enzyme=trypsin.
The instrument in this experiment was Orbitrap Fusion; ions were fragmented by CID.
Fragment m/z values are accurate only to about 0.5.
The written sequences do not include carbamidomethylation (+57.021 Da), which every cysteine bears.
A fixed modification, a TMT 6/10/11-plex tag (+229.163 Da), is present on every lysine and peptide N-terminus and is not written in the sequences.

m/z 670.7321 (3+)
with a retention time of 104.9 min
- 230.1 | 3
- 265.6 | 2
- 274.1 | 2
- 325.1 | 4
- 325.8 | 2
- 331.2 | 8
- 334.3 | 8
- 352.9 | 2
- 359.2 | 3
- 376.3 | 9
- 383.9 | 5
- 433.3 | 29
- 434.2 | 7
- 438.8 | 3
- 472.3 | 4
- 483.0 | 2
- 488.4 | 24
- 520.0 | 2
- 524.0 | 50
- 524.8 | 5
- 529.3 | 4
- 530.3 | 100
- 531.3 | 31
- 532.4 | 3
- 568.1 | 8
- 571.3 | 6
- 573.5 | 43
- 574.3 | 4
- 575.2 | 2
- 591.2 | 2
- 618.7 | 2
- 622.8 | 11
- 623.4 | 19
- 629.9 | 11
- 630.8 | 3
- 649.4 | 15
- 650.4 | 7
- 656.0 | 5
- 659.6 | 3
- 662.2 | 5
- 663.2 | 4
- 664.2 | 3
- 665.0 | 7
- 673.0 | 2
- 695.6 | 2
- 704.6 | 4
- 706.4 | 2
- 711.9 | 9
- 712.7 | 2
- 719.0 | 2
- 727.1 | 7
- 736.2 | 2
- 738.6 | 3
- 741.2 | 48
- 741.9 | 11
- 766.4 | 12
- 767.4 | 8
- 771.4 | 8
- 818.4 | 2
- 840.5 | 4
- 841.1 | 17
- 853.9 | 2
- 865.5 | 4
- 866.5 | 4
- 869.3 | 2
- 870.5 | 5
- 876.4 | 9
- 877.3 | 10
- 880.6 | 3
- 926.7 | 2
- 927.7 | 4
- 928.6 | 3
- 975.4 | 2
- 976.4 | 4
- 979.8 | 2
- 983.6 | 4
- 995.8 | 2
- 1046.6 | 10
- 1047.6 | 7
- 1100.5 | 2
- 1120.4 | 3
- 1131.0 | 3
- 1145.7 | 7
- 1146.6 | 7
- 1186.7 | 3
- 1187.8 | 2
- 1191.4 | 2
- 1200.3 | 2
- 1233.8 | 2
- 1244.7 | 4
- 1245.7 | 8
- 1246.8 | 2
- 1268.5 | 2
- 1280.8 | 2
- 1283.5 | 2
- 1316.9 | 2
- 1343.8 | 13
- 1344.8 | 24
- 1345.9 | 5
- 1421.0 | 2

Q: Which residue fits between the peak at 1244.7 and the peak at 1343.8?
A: Between the peaks lies a gap of 99.1, matching valine (V), for which the residue mass is 99.1.

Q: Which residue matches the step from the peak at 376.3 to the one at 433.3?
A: The residue mass of glycine (G) is 57.0, which matches the gap of 57.0.

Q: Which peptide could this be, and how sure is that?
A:
* TPYLGDVAVVVHPGK, 0.99

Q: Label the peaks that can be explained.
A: 376.3 is y1 +K, 433.3 is y2 +G, 530.3 is y3 +P, 334.3 is y4^2 +H, 766.4 is y5 +V, 865.5 is y6 +V, 483.0 is y7^2 +V, 568.1 is y9^2 +VA, 840.5 is y14^2, 331.2 is b1 +T, 591.2 is b3 +PY, 876.4 is b6 +LGD, 488.4 is b7^2 +V, 1046.6 is b8 +A, 524.0 is b8^2, 1145.7 is b9 +V, 573.5 is b9^2, 1244.7 is b10 +V, 622.8 is b10^2, 1343.8 is b11 +V, 741.2 is b12^2 +H, 359.2 is y1-NH3, 649.4 is y4-H2O, 434.2 is y2 iso1, 531.3 is y3 iso1, 1047.6 is b8 iso1

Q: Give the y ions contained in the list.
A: y1, y2, y3, y4, y5, y6, y7, y9 and y14.

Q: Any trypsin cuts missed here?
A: No, none.

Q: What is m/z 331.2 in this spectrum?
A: The m/z 331.2 peak is b1, meaning the first residue (T), charge 1+.

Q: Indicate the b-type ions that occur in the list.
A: b1, b3, b6, b7, b8, b9, b10, b11 and b12.